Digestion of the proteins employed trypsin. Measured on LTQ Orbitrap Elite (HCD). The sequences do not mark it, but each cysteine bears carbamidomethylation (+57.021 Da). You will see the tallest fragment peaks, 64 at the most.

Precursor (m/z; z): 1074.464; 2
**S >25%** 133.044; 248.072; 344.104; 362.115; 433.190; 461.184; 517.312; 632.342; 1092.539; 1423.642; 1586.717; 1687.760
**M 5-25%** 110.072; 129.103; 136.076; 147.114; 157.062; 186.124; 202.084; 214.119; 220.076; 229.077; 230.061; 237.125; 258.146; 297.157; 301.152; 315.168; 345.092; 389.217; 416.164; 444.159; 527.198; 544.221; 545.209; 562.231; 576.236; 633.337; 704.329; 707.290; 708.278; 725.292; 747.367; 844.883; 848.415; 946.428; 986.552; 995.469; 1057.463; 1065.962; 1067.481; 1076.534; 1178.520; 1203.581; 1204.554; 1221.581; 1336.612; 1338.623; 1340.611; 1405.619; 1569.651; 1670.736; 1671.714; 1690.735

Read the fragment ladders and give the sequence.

The precursor appears at m/z 1074.464 with charge 2+; its neutral mass is 2146.913 Da.

y ladder, starting at 19.018 for water plus a proton, read from the C-terminus:
y1 147.114: +128.096 = K
y3 389.217: +242.103 = a gap that may be N + Q (this step gives no order)
y4 517.312: +128.095 = K
y5 632.342: +115.030 = D
y6 747.367: +115.025 = D
y7 848.415: +101.048 = T
y9 1092.539: +244.124 = a gap that may be F + P, or L/I + M (this step gives no order)
y10 1221.581: +129.042 = E
y11 1336.612: +115.031 = D
y12 1423.642: +87.030 = S
y13 1586.717: +163.075 = Y
y14 1687.760: +101.043 = T
How far from the last y ion to MH+? 460.16 = a gap of unknown composition

Starting from a proton (1.007), the b series reads from the N-terminus:
b2 248.072: +247.065 = a gap that may be C(+57.02) + S (this step gives no order)
b3 362.115: +114.043 = N
b4 461.184: +99.069 = V
b5 562.231: +101.047 = T
b6 725.292: +163.061 = Y

That gives [247.065]NVTYSDE[244.124]TDDK[242.103]K; these steps do not settle the rest.

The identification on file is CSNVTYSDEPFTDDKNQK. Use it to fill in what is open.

Gap 247.065 -> C(+57.02)S (247.063)
Gap 244.124 -> PF (244.121)
Gap 242.103 -> NQ (242.102)
Whole peptide: calculated 2146.911 Da, measured 2146.913.

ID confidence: firm, 99%
Assignments: 362.115 b3 | 1092.539 y9 | 461.184 b4 | 248.072 b2 | 1687.760 y14 | 433.190 a4 | 1423.642 y12 | 344.104 b3-H2O | 1586.717 y13 | 632.342 y5 | 133.044 a1 | 517.312 y4 | 544.221 b5-H2O | 129.103 y1-H2O | 1221.581 y10 | 747.367 y6 | 848.415 y7 | 562.231 b5 | 389.217 y3 | 1336.612 y11 | 230.061 b2-H2O | 704.329 int(PFTDDK) | 707.290 b6-H2O | 545.209 b5-NH3 | 1203.581 y10-H2O | 186.124 int(NV-CO) | 1670.736 y14-NH3 | 220.076 a2 | 576.236 int(PFTDD) | 214.119 int(NV) | 1065.962 precursor-NH3++ | 297.157 int(NVT-H2O) | 725.292 b6 | 136.076 Y immonium | 301.152 int(SNV) | 1405.619 y12-H2O | 444.159 b4-NH3 | 1204.554 y10-NH3 | 258.146 y2-NH3 | 202.084 int(SN) | 345.092 b3-NH3 | 315.168 int(NVT) | 147.114 y1